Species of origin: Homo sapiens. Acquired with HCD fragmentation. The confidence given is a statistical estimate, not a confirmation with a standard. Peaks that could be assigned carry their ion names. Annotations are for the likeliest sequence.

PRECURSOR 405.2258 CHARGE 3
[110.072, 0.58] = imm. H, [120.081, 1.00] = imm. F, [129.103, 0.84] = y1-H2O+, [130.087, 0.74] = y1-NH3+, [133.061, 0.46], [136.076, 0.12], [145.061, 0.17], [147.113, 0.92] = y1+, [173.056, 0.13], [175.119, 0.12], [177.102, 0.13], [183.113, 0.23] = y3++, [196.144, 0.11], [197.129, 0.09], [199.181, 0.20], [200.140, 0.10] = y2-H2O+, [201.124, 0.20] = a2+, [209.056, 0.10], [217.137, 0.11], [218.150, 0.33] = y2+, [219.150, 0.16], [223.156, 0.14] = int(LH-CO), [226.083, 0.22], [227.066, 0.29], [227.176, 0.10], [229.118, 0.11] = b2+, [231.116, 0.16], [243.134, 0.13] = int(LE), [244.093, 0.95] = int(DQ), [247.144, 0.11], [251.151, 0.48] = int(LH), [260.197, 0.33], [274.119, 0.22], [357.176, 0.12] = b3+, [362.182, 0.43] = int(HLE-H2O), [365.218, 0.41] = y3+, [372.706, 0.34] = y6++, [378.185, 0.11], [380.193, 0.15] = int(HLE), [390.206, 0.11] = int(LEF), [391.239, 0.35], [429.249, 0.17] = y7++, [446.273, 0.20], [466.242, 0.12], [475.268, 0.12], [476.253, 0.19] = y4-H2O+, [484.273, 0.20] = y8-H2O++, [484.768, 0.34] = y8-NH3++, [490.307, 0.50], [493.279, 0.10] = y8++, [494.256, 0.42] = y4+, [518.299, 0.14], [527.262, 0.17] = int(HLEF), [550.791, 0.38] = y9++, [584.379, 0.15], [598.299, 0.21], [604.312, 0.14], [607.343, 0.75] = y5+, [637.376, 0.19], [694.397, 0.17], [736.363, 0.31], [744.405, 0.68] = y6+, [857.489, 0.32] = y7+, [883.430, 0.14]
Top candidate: IDQLHLEFAK [0.99]
Mods: none; Elemental formula: C56H88N14O16; Calculated monoisotopic mass: 1212.6503 Da; Mass error: +4.4 ppm; Intensity explained: 66%; Source protein: Alpha-actinin-2 (ACTN2, P35609); Species: Homo sapiens